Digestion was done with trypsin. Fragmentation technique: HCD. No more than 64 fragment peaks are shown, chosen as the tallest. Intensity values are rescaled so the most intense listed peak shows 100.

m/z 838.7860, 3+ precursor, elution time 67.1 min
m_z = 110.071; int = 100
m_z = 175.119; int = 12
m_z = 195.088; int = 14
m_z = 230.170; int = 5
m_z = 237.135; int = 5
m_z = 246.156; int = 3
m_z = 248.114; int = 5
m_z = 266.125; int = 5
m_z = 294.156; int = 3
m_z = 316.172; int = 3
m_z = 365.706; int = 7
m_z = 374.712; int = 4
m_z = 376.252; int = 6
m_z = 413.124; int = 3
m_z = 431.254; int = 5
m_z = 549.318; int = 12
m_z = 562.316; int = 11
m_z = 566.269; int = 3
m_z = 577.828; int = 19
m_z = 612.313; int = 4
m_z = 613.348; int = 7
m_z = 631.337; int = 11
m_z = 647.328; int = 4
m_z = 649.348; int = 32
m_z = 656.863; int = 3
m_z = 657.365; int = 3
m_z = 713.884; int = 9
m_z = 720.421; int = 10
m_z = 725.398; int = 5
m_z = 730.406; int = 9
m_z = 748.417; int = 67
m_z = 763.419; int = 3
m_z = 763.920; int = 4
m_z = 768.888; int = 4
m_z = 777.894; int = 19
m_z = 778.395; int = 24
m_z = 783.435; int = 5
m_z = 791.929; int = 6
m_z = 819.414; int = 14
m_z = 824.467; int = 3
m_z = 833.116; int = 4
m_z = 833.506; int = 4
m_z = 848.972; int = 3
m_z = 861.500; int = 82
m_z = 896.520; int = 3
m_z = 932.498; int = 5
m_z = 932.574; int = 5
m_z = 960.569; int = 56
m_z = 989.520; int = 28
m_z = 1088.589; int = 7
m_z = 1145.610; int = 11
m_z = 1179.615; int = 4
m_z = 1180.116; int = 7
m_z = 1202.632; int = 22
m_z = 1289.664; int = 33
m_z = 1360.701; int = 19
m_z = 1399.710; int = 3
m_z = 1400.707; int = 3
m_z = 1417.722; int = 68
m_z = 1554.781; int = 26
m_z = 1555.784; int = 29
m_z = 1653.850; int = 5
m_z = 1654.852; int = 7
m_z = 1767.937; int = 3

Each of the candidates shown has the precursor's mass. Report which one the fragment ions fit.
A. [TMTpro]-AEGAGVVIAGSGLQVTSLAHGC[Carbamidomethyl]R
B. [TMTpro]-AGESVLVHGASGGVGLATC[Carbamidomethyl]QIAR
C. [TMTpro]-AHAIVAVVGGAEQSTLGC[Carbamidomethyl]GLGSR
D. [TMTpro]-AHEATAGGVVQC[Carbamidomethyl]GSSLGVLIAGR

B, [TMTpro]-AGESVLVHGASGGVGLATC[Carbamidomethyl]QIAR. Match counts for b and y ions: 3 for A, 28 for B, 3 for C and 2 for D.

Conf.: 99%
Peak identities:
110.07 Imm-H
175.12 y1
195.09 internal-HG
237.14 internal-VH
246.16 y2
266.13 internal-HGA
294.16 internal-VHG
376.25 b1
549.32 b8 2+
562.32 b3
577.83 b9 2+
613.35 b10 2+
631.34 b4-H2O
647.33 y5
649.35 b4
656.86 b11 2+
657.37 b11 2+ iso1
713.88 b13 2+
720.42 a5
730.41 b5-H2O
748.42 b5
763.42 b14 2+
763.92 b14 2+ iso1
768.89 y16-H2O 2+
777.89 y16 2+
778.40 y16 2+ iso1
791.93 b15 2+
819.41 y7
833.12 prec-NH3 3+
833.51 a6
861.50 b6
932.50 y8
932.57 a7
960.57 b7
989.52 y9
1088.59 y10
1145.61 y11
1202.63 y12
1289.66 y13
1360.70 y14
1399.71 y15-H2O
1400.71 y15-NH3
1417.72 y15
1554.78 y16
1555.78 y16 iso1
1653.85 y17
1654.85 y17 iso1